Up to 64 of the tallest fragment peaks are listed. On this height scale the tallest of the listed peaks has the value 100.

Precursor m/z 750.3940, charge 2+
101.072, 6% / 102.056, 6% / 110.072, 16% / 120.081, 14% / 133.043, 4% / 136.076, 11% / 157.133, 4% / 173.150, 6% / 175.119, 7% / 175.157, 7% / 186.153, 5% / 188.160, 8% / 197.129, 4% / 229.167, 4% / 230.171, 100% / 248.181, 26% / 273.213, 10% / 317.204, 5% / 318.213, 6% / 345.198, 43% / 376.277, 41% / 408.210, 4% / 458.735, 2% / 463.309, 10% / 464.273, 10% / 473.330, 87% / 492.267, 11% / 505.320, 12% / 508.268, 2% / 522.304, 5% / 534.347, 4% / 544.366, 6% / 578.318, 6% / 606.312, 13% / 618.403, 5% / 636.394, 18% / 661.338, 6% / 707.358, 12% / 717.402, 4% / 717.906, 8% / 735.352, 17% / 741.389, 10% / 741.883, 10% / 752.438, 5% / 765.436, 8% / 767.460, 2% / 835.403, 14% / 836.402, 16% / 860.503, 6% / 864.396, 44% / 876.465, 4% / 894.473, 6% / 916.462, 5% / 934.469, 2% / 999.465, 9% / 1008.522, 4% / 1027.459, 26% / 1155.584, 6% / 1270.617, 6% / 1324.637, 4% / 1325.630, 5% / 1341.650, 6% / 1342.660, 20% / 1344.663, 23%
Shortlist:
1. [+229.1629]-DFNEEYPK[+229.1629], probability 0.99
Calculated monoisotopic mass: 1498.7710 Da | Precursor error: +1.7 ppm | Explained intensity: 66% | Cleavages seen: 7 of 7 | Species: Oreochromis niloticus | Order not fixed by the main ion series: none
Ions assigned: [(376.277, "y1"), (473.330, "y2"), (636.394, "y3"), (765.436, "y4"), (894.473, "y5"), (1008.522, "y6"), (1155.584, "y7"), (345.198, "b1"), (492.267, "b2"), (606.312, "b3"), (735.352, "b4"), (864.396, "b5"), (1027.459, "b6"), (876.465, "y5-18"), (317.204, "a1"), (464.273, "a2"), (578.318, "a3"), (707.358, "a4"), (836.402, "a5"), (999.465, "a6"), (741.389, "parent-18^2"), (741.883, "parent-17^2"), (102.056, "immonium E"), (120.081, "immonium F"), (136.076, "immonium Y"), (230.171, "tag ion")]

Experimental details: Sample origin: Oreochromis niloticus niloticus. The digestion used trypsin. MS2 spectra: HCD, acquired on Q Exactive.